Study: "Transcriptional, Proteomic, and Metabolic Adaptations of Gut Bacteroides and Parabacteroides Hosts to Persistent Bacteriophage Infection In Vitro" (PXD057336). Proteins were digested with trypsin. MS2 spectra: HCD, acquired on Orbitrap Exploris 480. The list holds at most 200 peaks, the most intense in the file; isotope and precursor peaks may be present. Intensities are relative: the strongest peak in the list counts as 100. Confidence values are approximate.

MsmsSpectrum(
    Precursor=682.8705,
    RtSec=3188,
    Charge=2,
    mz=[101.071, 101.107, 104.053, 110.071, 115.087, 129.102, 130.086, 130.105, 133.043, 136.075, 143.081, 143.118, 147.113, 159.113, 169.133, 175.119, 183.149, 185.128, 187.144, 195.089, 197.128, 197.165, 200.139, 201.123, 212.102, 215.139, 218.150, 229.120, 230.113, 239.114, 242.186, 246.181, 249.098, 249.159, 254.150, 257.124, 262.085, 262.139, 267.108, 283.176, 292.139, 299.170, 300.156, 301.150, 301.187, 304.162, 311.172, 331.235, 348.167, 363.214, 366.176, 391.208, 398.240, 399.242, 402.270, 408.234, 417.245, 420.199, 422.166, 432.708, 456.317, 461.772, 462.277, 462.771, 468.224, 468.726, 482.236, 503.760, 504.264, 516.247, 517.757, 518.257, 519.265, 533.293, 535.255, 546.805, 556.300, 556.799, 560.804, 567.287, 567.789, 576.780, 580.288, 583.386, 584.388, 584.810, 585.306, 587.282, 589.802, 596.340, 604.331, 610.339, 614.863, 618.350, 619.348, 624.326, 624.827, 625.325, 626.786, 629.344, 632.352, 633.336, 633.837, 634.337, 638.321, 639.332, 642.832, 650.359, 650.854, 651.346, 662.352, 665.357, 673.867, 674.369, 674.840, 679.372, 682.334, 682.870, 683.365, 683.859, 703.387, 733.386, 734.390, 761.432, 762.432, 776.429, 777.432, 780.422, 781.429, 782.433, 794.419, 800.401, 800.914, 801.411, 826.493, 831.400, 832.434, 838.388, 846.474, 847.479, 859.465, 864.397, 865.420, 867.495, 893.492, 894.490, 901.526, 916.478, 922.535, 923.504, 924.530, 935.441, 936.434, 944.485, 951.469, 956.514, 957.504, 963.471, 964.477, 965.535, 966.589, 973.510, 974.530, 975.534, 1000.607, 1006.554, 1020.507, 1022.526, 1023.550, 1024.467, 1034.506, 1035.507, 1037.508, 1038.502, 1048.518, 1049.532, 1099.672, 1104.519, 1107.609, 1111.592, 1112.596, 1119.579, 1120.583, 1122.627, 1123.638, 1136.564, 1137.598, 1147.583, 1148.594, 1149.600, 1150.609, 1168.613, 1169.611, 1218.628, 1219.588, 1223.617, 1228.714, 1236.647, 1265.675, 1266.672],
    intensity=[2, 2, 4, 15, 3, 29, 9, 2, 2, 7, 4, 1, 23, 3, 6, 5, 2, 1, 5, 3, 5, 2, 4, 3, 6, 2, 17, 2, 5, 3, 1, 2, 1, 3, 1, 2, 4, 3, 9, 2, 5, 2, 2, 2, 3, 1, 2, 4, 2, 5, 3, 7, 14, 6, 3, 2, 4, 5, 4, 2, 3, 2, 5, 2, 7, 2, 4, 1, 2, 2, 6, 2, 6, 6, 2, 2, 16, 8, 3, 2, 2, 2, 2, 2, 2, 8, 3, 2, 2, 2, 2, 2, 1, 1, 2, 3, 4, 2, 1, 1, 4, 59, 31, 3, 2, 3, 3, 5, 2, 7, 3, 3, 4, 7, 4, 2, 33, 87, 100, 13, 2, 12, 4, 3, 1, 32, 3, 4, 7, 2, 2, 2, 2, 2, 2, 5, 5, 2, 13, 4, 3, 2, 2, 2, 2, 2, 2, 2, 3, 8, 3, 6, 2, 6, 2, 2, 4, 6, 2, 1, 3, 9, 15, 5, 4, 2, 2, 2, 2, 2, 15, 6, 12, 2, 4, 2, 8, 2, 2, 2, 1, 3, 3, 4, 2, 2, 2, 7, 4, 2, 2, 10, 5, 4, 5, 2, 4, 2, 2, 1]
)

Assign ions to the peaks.
101.071 imm Q, 101.107 imm K, 104.053 imm M, 110.071 imm H, 129.102 y1-H2O, 130.086 y1-NH3, 130.105 y1-H2O 13C, 147.113 y1, 169.133 a2, 185.128 internal IA, 195.089 internal GH, 197.128 b2, 200.139 y2-H2O, 201.123 y2-NH3, 218.150 y2, 254.150 b3, 292.139 internal PGH, 331.235 y3, 363.214 a4, 391.208 b4, 402.270 y4, 420.199 internal PGHQ, 482.236 b9²⁺, 517.757 b10²⁺, 518.257 b10²⁺ 13C, 519.265 b5, 556.300 y10²⁺, 556.799 y10²⁺ 13C, 584.810 y11²⁺, 624.326 y12-H2O²⁺, 624.827 y12-NH3²⁺, 625.325 y12-NH3²⁺ 13C, 632.352 b6, 633.336 y12²⁺, 633.837 y12²⁺ 13C, 634.337 y12²⁺ 13C2, 662.352 y6, 673.867 p-H2O²⁺, 682.870 p²⁺, 683.365 p²⁺ 13C, 703.387 b7, 733.386 y7, 734.390 y7 13C, 832.434 b8, 846.474 y8, 847.479 y8 13C, 956.514 y9-H2O, 957.504 y9-NH3, 963.471 b9, 964.477 b9 13C, 974.530 y9, 975.534 y9 13C, 1034.506 b10, 1035.507 b10 13C, 1111.592 y10, 1112.596 y10 13C, 1147.583 b11, 1148.594 b11 13C, 1149.600 b11 13C2, 1150.609 b11 13C3, 1168.613 y11, 1169.611 y11 13C, 1218.628 b12, 1265.675 y12, 1266.672 y12 13C

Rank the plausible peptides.
  VPGHQIAEMALAK: high, 99%
Further peaks fit a co-eluting peptide: HEVVDKVIEAVK (2+), giving 246.181 y2, 267.108 b2, 366.176 b3, 1000.607 y9, 1099.672 y10, 1228.714 y11